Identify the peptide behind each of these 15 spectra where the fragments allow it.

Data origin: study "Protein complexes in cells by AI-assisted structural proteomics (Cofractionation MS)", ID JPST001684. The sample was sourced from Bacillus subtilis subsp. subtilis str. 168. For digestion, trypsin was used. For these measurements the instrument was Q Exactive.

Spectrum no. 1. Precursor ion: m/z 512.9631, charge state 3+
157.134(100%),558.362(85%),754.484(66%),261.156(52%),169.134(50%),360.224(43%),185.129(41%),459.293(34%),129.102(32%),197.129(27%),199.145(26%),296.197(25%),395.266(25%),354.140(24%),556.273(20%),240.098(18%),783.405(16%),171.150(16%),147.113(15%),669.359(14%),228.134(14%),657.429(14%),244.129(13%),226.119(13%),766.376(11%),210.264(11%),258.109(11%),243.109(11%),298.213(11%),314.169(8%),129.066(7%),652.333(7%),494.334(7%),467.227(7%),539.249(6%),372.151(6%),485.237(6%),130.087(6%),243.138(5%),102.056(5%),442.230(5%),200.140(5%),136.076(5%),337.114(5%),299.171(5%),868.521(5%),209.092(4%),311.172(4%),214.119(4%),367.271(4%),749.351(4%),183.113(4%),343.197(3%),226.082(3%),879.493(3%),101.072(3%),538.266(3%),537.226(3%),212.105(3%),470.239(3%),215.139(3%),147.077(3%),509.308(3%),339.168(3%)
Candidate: ALEQNLNPVVVVNK (99%)
Modifications: none
Theoretical neutral mass: 1535.8671 Da
Species: Bacillus subtilis
Neutral mass: 1535.867 Da
Identified fragments:
157.13: a2
558.36: y5
754.48: y7
261.16: y2
169.13: internal PV-CO
360.22: y3
185.13: b2
459.29: y4
129.10: y1-H2O
197.13: internal PV
199.15: internal VV
296.20: internal PVV
395.27: internal PVVV
354.14: internal EQN-H2O
556.27: b5
240.10: internal EQ-H2O
783.41: b7
171.15: internal VV-CO
147.11: y1
669.36: b6
228.13: internal NL
657.43: y6
244.13: y2-NH3
766.38: b7-NH3
258.11: internal EQ
243.11: internal QN
298.21: internal VVV
314.17: b3
652.33: b6-NH3
494.33: internal PVVVV
539.25: b5-NH3
372.15: internal EQN
485.24: internal LEQN
130.09: y1-NH3
102.06: immonium E
442.23: b4
200.14: internal NL-CO
868.52: y8
311.17: internal NPV
214.12: internal VN
343.20: y3-NH3
101.07: immonium Q
538.27: b5-H2O
212.11: internal NP
470.24: internal QNLN

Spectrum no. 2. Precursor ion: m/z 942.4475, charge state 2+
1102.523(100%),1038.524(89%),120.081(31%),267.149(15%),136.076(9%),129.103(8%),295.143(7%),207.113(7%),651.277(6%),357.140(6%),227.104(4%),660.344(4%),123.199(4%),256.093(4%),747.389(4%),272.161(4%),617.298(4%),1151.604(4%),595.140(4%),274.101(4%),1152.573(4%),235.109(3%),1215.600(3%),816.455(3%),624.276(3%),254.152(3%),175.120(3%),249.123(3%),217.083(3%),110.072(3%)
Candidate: FFTDSALPEESPQM[+15.9949]LR (90%)
Modifications: oxidation on M14
Theoretical neutral mass: 1882.8771 Da
Species: Bacillus subtilis
Neutral mass: 1882.880 Da
Identified fragments:
1102.52: y9
1038.52: y9-CH4SO
120.08: immonium F
267.15: a2
295.14: b2
651.28: b6-H2O
227.10: internal PE
660.34: y5
256.09: internal DSA-H2O
747.39: y6
272.16: internal SAL
1151.60: y10-CH4SO
274.10: internal DSA
1215.60: y10
254.15: internal SAL-H2O
175.12: y1
249.12: internal FT
217.08: internal TD

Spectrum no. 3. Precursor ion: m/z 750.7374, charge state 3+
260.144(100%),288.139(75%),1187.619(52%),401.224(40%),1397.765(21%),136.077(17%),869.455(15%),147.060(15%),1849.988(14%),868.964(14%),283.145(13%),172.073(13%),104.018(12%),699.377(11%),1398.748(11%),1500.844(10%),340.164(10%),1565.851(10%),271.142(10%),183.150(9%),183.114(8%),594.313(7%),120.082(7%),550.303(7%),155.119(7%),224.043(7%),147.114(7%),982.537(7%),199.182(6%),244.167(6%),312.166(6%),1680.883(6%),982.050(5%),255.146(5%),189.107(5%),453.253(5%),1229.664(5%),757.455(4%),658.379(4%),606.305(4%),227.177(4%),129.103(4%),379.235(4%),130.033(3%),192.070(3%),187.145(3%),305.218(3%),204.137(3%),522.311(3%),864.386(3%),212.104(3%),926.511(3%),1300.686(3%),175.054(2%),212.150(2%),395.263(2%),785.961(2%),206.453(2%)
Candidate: C[+71.0371]ILLGGGPAPLPLLEEC[+71.0371]REK (90%)
Species: Bacillus subtilis
Neutral mass: 2249.190 Da
Identified fragments:
260.14: a2
288.14: b2
1187.62: y9
401.22: b3
1397.77: y11
147.06: a1
1849.99: y17
868.96: y16^2+
172.07: internal GGG
699.38: y11^2+
1565.85: y13
594.31: y9^2+
147.11: y1
199.18: internal IL-CO
982.05: y18^2+
606.31: y4
227.18: internal IL
129.10: y1-H2O
379.24: internal PAPL
864.39: y6
212.10: internal GGP
1300.69: y10

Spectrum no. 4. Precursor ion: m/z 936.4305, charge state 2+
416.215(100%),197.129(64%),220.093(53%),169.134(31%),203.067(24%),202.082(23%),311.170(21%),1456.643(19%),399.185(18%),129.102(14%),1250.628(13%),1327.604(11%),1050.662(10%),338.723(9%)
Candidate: AKDSAADEPAEELEPVNS (60%); or something unlisted (40%)
Neutral mass: 1870.846 Da
Identified fragments:
416.22: y4
197.13: internal PV
220.09: y2
169.13: internal PV-CO
203.07: y2-NH3
202.08: y2-H2O
311.17: internal PVN
1456.64: b14
399.19: y4-NH3
1327.60: b13

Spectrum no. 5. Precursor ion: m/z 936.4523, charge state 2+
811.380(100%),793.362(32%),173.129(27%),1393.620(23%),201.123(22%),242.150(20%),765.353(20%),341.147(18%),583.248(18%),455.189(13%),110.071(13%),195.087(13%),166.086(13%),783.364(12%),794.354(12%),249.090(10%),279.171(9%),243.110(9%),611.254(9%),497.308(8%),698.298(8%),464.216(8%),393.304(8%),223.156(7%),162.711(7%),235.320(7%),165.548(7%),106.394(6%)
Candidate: HGC[+71.0371]LESLPDQNQLSLF (90%)
Species: Bacillus subtilis
Neutral mass: 1870.890 Da
Identified fragments:
811.38: b7
793.36: b7-H2O
173.13: internal SL-CO
1393.62: b12
201.12: internal SL
242.15: internal QL
341.15: internal PDQ
583.25: internal PDQNQ
455.19: internal PDQN
110.07: immonium H
195.09: b2
166.09: y1
279.17: y2
243.11: internal QN
611.25: b5
698.30: b6
464.22: b4-H2O

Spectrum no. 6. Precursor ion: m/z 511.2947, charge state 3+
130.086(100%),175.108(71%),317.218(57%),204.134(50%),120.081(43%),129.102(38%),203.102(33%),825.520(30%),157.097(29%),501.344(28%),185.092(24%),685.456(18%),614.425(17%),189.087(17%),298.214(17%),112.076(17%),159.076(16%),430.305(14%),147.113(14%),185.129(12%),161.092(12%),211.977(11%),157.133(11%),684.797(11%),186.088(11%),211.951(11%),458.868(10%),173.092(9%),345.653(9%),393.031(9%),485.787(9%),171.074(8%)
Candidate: TTTSANLGTALAILGK (99%)
Modifications: none
Theoretical neutral mass: 1530.8617 Da
Species: Bacillus subtilis
Neutral mass: 1530.862 Da
Identified fragments:
130.09: y1-NH3
175.11: a2
317.22: y3
204.13: y2
129.10: y1-H2O
203.10: b2
825.52: y9-H2O
501.34: y5
185.09: b2-H2O
685.46: y7
614.43: y6
189.09: internal TS
298.21: internal LAI
159.08: internal SA
430.31: y4
147.11: y1
185.13: internal AL
161.09: internal TS-CO
157.13: internal AL-CO
186.09: internal AN
173.09: internal TA

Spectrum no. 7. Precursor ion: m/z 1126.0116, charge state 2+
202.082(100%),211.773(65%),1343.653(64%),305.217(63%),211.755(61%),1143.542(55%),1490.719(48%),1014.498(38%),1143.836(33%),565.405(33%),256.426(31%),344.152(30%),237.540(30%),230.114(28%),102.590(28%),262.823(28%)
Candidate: SNTQNSEFSLESQYFNDIK (90%)
Modifications: none
Theoretical neutral mass: 2250.0077 Da
Species: Bacillus subtilis
Neutral mass: 2250.009 Da
Identified fragments:
202.08: b2
1343.65: y11
1143.54: y9
1490.72: y12
1014.50: y8
230.11: internal TQ

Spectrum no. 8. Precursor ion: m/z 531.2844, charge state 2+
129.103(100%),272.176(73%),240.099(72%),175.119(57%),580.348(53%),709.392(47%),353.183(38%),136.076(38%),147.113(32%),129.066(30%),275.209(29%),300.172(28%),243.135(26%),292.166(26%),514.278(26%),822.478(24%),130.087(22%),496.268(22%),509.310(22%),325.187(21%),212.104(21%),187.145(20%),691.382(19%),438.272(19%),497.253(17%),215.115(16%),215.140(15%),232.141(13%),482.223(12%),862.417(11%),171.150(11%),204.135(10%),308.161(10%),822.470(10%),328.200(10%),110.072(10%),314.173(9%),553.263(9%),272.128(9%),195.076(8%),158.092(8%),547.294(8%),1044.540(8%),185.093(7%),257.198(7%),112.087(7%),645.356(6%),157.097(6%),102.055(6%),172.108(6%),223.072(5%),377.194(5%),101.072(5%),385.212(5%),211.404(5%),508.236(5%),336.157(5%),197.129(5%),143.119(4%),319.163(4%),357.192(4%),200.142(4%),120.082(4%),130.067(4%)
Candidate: [-17.0265]-QQLEAAYKK (99%)
Modifications: cyclisation to pyroglutamate on the N-terminus
Theoretical neutral mass: 1060.5553 Da
Species: Bacillus subtilis
Neutral mass: 1060.554 Da
Identified fragments:
129.10: y1-H2O
240.10: b2
580.35: y5
709.39: y6
353.18: b3
136.08: immonium Y
147.11: y1
275.21: y2
243.14: internal LE
292.17: internal YK
130.09: y1-NH3
509.31: y4
325.19: a3
212.10: a2
691.38: y6-H2O
438.27: y3
215.14: internal LE-CO
482.22: b4
822.47: y7
314.17: internal LEA
553.26: b5
257.20: y2-H2O
102.06: immonium E
223.07: b2-NH3
101.07: immonium Q
385.21: internal LEAA
336.16: b3-NH3

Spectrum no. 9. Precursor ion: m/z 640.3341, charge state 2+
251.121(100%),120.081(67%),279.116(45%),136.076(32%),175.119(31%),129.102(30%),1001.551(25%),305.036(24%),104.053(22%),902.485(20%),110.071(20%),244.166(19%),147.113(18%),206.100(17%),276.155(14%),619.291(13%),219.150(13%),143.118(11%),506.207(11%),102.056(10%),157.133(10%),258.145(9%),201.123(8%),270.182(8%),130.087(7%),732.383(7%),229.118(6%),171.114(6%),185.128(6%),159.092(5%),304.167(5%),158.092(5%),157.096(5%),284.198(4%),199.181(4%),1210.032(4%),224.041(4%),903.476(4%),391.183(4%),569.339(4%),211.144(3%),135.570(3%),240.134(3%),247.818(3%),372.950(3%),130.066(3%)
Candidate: MFVGLIIDDEK (99%)
Modifications: none
Theoretical neutral mass: 1278.6530 Da
Species: Bacillus subtilis
Neutral mass: 1278.654 Da
Identified fragments:
251.12: a2
120.08: immonium F
279.12: b2
129.10: y1-H2O
1001.55: y9
104.05: immonium M
902.49: y8
147.11: y1
276.16: y2
619.29: y5
143.12: internal GL-CO
506.21: y4
102.06: immonium E
258.15: y2-H2O
201.12: internal ID-CO
270.18: internal VGL
130.09: y1-NH3
732.38: y6
229.12: internal ID
171.11: internal GL
304.17: internal FVG
157.10: internal VG
284.20: internal GLI
391.18: y3

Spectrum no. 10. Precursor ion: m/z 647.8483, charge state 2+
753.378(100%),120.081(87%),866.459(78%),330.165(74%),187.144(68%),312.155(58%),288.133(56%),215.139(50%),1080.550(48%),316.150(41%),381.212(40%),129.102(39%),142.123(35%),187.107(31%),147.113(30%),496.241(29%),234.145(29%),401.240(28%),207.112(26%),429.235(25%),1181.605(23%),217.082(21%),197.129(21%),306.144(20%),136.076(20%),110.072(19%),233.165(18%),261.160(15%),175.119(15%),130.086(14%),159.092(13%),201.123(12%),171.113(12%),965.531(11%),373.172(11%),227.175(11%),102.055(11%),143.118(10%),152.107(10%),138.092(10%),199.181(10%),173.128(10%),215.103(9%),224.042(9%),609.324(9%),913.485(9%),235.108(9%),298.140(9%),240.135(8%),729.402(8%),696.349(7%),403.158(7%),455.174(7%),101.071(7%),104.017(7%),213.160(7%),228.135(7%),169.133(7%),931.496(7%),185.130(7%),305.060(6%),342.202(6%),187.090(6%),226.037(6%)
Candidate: ITDVLGSIDFSK (99%)
Modifications: none
Theoretical neutral mass: 1293.6816 Da
Species: Bacillus subtilis
Neutral mass: 1293.682 Da
Identified fragments:
753.38: y7
120.08: immonium F
866.46: y8
330.17: b3
187.14: a2
312.16: b3-H2O
215.14: b2
1080.55: y10
316.15: internal TDV
381.21: y3
129.10: y1-H2O
187.11: internal DV-CO
147.11: y1
496.24: y4
234.15: y2
401.24: a4
207.11: internal FS-CO
429.24: b4
1181.61: y11
217.08: internal TD
197.13: b2-H2O
130.09: y1-NH3
201.12: internal SI
171.11: internal LG
965.53: y9
373.17: internal GSID
143.12: internal LG-CO
173.13: internal SI-CO
215.10: internal DV
609.32: y5
235.11: internal FS
298.14: internal TDV-H2O
213.16: internal VL

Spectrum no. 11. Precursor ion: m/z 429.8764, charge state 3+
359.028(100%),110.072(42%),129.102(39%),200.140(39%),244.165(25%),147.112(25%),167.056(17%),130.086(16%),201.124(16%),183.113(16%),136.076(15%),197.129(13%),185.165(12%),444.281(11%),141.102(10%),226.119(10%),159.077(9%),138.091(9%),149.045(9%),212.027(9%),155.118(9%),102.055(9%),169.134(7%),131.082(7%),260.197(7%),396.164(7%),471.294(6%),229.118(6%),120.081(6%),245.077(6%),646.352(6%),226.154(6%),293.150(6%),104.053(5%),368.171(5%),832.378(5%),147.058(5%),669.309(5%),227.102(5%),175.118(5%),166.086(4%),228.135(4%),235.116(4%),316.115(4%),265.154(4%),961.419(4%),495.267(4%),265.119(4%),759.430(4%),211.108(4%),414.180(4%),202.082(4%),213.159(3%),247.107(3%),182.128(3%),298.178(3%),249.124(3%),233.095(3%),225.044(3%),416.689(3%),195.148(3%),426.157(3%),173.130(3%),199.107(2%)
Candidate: NLVEYC[+71.0371]NHPK (90%)
Species: Bacillus subtilis
Neutral mass: 1286.607 Da
Identified fragments:
110.07: immonium H
129.10: y1-H2O
200.14: a2
244.17: y2
147.11: y1
130.09: y1-NH3
136.08: immonium Y
102.06: immonium E
226.15: y2-H2O
832.38: y6
669.31: y5
228.14: b2
961.42: y7
495.27: y4
211.11: b2-NH3
416.69: y6^2+
426.16: internal C[+71.0371]NH

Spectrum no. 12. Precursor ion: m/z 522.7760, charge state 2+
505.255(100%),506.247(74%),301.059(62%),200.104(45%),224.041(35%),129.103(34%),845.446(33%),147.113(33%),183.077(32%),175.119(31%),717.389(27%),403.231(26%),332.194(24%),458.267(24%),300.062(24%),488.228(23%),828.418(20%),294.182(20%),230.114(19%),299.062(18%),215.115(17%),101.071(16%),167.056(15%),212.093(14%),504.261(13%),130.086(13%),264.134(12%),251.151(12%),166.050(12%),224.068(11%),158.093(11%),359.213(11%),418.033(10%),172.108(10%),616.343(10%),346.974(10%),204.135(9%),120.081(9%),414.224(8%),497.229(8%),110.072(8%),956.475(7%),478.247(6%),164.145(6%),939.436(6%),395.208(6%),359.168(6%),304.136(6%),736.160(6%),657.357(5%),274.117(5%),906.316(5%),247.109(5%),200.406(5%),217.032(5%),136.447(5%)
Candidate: AQQTNVAGQK (99%)
Modifications: none
Theoretical neutral mass: 1043.5360 Da
Species: Bacillus subtilis
Neutral mass: 1043.537 Da
Identified fragments:
200.10: b2
129.10: y1-H2O
845.45: y8
147.11: y1
183.08: b2-NH3
717.39: y7
403.23: y4
332.19: y3
828.42: y8-NH3
101.07: immonium Q
130.09: y1-NH3
172.11: a2
616.34: y6
414.22: y8-H2O^2+
956.48: y9-NH3
478.25: y9-H2O^2+

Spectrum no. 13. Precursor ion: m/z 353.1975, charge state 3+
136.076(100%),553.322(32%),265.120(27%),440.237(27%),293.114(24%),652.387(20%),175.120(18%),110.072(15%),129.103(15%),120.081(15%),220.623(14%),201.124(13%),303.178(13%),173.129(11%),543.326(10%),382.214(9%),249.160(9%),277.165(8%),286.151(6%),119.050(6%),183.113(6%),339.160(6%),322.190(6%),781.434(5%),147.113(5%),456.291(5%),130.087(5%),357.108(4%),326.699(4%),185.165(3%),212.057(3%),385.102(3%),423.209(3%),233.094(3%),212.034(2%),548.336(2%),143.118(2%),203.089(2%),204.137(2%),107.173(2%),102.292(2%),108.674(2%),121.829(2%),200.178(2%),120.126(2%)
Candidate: LYEVLHQR (99%)
Modifications: none
Theoretical neutral mass: 1056.5716 Da
Species: Bacillus subtilis
Neutral mass: 1056.571 Da
Identified fragments:
136.08: immonium Y
553.32: y4
265.12: internal YE-CO
440.24: y3
293.11: internal YE
652.39: y5
175.12: y1
110.07: immonium H
220.62: y3^2+
303.18: y2
382.21: y6-H2O^2+
249.16: a2
277.17: y4^2+
286.15: y2-NH3
781.43: y6
326.70: y5^2+
423.21: y3-NH3

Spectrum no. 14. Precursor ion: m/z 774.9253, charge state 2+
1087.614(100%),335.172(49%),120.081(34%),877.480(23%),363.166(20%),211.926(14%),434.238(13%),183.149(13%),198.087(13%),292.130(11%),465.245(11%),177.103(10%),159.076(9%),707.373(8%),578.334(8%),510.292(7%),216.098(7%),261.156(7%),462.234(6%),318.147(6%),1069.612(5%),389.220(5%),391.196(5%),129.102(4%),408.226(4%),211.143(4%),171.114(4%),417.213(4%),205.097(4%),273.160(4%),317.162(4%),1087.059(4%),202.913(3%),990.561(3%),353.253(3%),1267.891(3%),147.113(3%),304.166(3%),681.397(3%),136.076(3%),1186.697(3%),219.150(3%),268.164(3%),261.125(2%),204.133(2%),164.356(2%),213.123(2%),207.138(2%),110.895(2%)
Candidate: ASGFVPIGLELGFGGK (99%)
Modifications: none
Theoretical neutral mass: 1547.8348 Da
Species: Bacillus subtilis
Neutral mass: 1547.836 Da
Identified fragments:
1087.61: y11
335.17: a4
120.08: immonium F
877.48: y9
363.17: b4
434.24: a5
183.15: internal PI-CO
198.09: b3-H2O
292.13: internal SGF
465.25: y5
177.10: internal GF-CO
159.08: b2
707.37: y7
578.33: y6
510.29: internal PIGLE
216.10: b3
261.16: y3
462.23: b5
1069.61: y11-H2O
391.20: y4-NH3
129.10: y1-H2O
408.23: y4
211.14: internal PI
171.11: internal IG
205.10: internal GF
990.56: y10
147.11: y1
304.17: internal GFV
1186.70: y12
268.16: internal PIG
204.13: y2

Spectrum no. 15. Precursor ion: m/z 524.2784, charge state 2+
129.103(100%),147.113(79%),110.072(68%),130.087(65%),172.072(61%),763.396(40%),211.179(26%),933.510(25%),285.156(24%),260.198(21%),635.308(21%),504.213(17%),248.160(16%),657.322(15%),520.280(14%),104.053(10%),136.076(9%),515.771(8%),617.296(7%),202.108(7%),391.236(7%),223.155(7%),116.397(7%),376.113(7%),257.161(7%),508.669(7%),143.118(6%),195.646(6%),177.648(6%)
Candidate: NGIKDEMIK (99%)
Modifications: none
Theoretical neutral mass: 1046.5430 Da
Species: Bacillus subtilis
Neutral mass: 1046.542 Da
Identified fragments:
129.10: y1-H2O
147.11: y1
130.09: y1-NH3
172.07: b2
763.40: y6
933.51: y8
285.16: b3
260.20: y2
635.31: y5
504.21: internal KDEM
657.32: b6
520.28: y4
104.05: immonium M
515.77: prec-NH3^2+
617.30: y5-H2O
391.24: y3
257.16: a3